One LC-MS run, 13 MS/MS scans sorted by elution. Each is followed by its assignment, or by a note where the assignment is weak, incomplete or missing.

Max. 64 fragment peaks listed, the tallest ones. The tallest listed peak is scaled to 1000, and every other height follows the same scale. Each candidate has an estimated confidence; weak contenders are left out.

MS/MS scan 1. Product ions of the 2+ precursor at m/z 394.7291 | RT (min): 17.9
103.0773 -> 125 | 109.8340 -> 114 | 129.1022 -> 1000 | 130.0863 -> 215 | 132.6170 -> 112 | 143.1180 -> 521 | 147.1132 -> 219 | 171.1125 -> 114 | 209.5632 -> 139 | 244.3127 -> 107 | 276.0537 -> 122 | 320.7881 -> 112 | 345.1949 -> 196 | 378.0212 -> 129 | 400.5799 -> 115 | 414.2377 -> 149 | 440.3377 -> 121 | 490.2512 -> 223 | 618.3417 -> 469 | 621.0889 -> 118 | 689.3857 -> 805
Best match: VAKDVEK - 99%
Elemental formula: C34H61N9O12
Matched intensity: 75%
Order taken from the database: V5-E6
Ion assignments: y1-18 (129.10) | y1-17 (130.09) | a2 (143.12) | y1 (147.11) | b2 (171.11) | y6^2 (345.19) | b4 (414.24) | y4 (490.25) | y5 (618.34) | y6 (689.39)

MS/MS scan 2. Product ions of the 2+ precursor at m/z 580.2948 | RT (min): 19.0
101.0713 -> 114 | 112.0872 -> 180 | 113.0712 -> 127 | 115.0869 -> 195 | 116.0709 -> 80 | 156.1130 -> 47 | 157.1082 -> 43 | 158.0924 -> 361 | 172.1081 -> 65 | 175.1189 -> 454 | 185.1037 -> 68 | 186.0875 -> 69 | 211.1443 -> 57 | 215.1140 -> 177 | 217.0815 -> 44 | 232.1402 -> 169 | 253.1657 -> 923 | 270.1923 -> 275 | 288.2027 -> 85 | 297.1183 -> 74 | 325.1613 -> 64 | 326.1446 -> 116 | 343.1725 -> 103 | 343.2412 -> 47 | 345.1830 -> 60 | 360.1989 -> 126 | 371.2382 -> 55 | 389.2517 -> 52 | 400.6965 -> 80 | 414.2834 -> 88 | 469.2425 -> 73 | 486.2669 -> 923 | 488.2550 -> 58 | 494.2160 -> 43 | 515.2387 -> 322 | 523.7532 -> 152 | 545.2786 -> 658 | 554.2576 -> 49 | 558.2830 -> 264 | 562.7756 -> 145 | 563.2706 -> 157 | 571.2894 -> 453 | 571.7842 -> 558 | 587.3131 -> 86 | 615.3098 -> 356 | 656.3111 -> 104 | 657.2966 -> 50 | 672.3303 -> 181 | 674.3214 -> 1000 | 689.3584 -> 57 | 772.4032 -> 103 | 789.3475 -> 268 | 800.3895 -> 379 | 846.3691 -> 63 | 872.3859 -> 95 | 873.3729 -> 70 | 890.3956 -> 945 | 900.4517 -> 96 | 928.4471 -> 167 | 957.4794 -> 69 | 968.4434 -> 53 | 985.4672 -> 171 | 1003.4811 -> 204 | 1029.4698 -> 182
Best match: LRTDEGQQGR - 99%
Elemental formula: C45H78N18O18
Matched intensity: 83%
Order taken from the database: none
Ion assignments: immonium Q (101.07) | immonium R-17 (112.09) | y1-18 (157.11) | y1-17 (158.09) | y1 (175.12) | int GQ (186.09) | y2-17 (215.11) | int TD (217.08) | y2 (232.14) | b2-17 (253.17) | b2 (270.19) | y3-17 (343.17) | a3 (343.24) | y3 (360.20) | b3 (371.24) | b7^2 (400.70) | b4-17 (469.24) | b4 (486.27) | y4 (488.26) | y9-17^2 (515.24) | y9^2 (523.75) | y5 (545.28) | p-18^2 (571.29) | p-17^2 (571.78) | a5 (587.31) | b5 (615.31) | y6-18 (656.31) | y6-17 (657.30) | b6 (672.33) | y6 (674.32) | y7 (789.35) | b7 (800.39) | y8-18 (872.39) | y8-17 (873.37) | y8 (890.40) | a8 (900.45) | b8 (928.45) | a9 (957.48) | b9-17 (968.44) | b9 (985.47) | y9-17 (1029.47)

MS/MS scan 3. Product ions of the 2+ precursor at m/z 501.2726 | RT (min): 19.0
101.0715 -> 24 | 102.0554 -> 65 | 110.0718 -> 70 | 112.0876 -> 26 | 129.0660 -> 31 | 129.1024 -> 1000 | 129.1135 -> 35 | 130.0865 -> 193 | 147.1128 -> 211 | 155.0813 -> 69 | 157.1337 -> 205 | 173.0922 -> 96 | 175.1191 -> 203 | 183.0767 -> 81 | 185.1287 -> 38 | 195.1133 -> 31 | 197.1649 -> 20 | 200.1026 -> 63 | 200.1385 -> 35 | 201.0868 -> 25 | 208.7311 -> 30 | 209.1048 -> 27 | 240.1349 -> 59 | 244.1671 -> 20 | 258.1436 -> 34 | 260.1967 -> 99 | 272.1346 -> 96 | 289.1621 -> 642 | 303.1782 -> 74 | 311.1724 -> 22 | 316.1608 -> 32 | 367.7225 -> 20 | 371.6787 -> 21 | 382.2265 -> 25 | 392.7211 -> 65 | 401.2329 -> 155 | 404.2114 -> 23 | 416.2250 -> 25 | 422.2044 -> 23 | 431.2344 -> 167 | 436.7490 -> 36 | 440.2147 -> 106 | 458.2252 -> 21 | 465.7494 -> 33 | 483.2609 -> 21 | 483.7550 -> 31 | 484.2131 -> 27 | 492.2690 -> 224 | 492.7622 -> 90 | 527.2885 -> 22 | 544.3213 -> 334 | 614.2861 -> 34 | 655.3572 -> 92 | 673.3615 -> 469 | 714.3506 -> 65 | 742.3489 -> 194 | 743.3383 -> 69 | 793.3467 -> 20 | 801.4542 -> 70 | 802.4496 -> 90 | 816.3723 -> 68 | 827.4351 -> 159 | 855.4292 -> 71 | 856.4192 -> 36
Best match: EAKELQQR - 99%
Elemental formula: C41H72N14O15
Matched intensity: 41%
Order taken from the database: none
Ion assignments: immonium Q (101.07) | a1 (102.06) | immonium R-17 (112.09) | immonium R (129.11) | a2 (173.09) | y1 (175.12) | b2-18 (183.08) | b2 (201.09) | y2 (303.18) | b3-18 (311.17) | y6-17^2 (392.72) | y6^2 (401.23) | y3 (431.23) | y7^2 (436.75) | b4-18 (440.21) | b4 (458.23) | p-18^2 (492.27) | p-17^2 (492.76) | y4-17 (527.29) | y4 (544.32) | y5-18 (655.36) | y5 (673.36) | y6 (801.45) | b7 (827.44)

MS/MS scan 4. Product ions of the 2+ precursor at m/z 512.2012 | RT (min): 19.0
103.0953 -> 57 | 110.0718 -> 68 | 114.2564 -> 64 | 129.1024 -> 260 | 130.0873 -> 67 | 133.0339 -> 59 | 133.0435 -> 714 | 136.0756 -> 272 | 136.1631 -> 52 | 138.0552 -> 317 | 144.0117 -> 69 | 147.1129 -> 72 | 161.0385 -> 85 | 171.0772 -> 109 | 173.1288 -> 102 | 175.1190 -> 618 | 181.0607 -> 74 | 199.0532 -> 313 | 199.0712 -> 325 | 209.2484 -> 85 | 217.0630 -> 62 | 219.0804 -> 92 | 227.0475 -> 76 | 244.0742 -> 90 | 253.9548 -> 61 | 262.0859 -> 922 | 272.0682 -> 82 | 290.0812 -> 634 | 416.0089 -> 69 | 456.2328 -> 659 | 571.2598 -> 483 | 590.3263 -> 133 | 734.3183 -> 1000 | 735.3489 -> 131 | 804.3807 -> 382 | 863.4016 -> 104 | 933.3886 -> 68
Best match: C(cam)EYDGSHR - 98%
Elemental formula: C40H58N14O16S
Matched intensity: 62%
Order taken from the database: C1-E2, G5-H7
Ion assignments: immonium H (110.07) | a1 (133.04) | immonium Y (136.08) | y1 (175.12) | a2 (262.09) | b2-18 (272.07) | b2 (290.08) | y4 (456.23) | y5 (571.26) | y6 (734.32)

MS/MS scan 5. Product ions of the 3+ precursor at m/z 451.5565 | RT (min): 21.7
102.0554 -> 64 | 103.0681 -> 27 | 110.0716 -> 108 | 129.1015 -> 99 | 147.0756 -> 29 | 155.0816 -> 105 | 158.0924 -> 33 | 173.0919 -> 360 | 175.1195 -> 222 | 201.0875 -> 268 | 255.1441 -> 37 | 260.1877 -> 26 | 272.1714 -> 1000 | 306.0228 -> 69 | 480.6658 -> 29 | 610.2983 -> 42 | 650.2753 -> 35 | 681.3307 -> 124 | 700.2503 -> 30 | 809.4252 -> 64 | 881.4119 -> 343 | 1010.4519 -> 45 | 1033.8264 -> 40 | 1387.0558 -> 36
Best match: AEAEAGSPRPDPR - 55%
Ion assignments: immonium E (102.06) | y1-17 (158.09) | a2 (173.09) | y1 (175.12) | b2 (201.09) | y2-17 (255.14) | y2 (272.17)

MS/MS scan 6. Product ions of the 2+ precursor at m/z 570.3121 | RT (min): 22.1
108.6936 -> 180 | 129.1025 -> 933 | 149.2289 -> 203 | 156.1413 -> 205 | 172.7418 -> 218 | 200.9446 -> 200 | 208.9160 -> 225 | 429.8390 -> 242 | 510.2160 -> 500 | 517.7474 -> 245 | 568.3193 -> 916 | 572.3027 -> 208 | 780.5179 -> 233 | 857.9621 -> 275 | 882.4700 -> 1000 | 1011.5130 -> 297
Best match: KEGGSLPPQAR - 90%
Elemental formula: C48H82N16O16
Matched intensity: 40%
Order taken from the database: G3-L6, P7-R11
Ion assignments: y5 (568.32) | b6 (572.30) | y9 (882.47) | y10 (1011.51)

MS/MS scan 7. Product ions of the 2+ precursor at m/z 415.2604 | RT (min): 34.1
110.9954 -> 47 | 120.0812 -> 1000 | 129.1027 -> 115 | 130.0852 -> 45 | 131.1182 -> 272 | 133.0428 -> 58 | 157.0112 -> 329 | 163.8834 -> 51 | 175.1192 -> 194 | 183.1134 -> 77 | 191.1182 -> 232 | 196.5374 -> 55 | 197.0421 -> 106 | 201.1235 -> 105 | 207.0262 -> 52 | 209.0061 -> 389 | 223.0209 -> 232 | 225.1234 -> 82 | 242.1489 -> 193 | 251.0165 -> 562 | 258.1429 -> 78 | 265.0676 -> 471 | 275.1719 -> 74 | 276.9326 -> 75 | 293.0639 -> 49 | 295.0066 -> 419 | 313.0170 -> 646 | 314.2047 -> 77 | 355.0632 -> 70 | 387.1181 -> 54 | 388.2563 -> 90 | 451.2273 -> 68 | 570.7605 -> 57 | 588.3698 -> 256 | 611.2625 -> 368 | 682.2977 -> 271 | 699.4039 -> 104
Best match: unidentified

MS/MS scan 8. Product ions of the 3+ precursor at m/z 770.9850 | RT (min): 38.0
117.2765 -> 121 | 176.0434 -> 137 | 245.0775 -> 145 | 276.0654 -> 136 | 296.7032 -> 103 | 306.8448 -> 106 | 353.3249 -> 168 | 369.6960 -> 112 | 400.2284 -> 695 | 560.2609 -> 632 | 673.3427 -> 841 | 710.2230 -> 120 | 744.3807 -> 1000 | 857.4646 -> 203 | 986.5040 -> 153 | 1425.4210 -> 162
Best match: C(cam)DGQKDC(cam)SDGSDELALC(cam)PQR - 90%
Elemental formula: C88H143N29O38S3
Matched intensity: 79%
Order taken from the database: C1-D2, G3-D12, P18-R20
Ion assignments: int DE (245.08) | b2 (276.07) | y3 (400.23) | y4 (560.26) | y5 (673.34) | y6 (744.38) | y7 (857.46) | y8 (986.50)

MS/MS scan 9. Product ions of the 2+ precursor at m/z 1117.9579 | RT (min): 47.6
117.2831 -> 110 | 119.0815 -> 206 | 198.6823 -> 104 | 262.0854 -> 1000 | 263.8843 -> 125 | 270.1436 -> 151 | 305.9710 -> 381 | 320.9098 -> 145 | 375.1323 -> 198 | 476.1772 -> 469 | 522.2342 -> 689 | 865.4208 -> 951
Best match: TC(cam)VDIDEC(cam)TEM(ox)PFVC(cam)SQK - 60%
Ion assignments: b2 (262.09) | int C(cam)VD (375.13) | b4 (476.18) | y4 (522.23) | y7 (865.42)

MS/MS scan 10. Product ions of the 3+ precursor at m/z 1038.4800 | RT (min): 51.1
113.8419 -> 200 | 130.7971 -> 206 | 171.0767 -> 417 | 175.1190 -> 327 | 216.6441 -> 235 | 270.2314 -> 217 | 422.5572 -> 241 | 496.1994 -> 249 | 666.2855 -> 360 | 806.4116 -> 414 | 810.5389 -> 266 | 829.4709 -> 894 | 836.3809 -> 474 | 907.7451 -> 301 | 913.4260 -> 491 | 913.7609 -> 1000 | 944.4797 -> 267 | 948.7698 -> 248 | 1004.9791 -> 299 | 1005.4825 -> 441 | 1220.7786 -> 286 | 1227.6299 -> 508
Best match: none found

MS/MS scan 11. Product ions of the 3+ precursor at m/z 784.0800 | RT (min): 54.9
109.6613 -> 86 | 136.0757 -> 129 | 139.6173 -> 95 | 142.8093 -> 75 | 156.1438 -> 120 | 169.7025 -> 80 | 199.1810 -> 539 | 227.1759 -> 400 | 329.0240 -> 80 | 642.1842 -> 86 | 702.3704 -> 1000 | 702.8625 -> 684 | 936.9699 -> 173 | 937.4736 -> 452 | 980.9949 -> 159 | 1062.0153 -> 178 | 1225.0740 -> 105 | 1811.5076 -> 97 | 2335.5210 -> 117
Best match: not identified

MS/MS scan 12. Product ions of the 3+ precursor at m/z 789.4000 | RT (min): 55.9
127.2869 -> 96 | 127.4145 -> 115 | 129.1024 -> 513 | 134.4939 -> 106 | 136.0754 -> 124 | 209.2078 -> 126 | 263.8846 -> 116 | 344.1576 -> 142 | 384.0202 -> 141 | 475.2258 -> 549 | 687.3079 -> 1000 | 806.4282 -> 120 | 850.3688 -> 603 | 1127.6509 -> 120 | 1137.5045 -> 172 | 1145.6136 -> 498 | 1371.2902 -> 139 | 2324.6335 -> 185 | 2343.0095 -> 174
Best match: LKPDTPYTITVSSLYPDGEGGR - 60%
Ion assignments: immonium Y (136.08) | y7^2 (344.16) | y5 (475.23) | y7 (687.31) | y8 (850.37) | y11 (1137.50)

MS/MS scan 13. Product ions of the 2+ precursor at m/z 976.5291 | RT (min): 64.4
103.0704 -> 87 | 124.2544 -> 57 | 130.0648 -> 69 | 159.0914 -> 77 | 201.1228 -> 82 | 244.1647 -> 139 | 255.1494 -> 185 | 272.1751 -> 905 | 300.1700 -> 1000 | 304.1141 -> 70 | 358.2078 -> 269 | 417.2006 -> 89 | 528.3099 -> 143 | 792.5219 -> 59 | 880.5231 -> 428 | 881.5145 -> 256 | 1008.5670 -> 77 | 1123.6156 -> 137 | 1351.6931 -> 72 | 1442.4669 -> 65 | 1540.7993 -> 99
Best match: WLISTDLDQPAAIAVNPK - 90%
Elemental formula: C89H142N22O27
Matched intensity: 76%
Order taken from the database: W1-L2, I3-L7, D8-Q9, P10-I13, A14-V15, P17-K18
Ion assignments: immonium W (159.09) | int IS (201.12) | y2 (244.16) | a2 (272.18) | b2 (300.17) | int STD (304.11) | y3 (358.21) | int ISTD (417.20) | y5 (528.31) | y9 (880.52) | y11 (1123.62)

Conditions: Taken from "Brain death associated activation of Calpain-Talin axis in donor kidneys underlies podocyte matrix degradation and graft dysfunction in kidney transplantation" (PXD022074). The biological source of the sample is Homo sapiens. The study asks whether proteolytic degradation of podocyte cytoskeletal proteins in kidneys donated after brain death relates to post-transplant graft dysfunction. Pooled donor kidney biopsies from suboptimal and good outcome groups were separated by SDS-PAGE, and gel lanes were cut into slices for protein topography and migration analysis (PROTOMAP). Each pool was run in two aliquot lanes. The sample: run type: fraction series; material: kidney cortex biopsy, pooled; fraction: gel slice 02. Proteins were cut into peptides with trypsin. The instrument in this experiment was Q Exactive HF.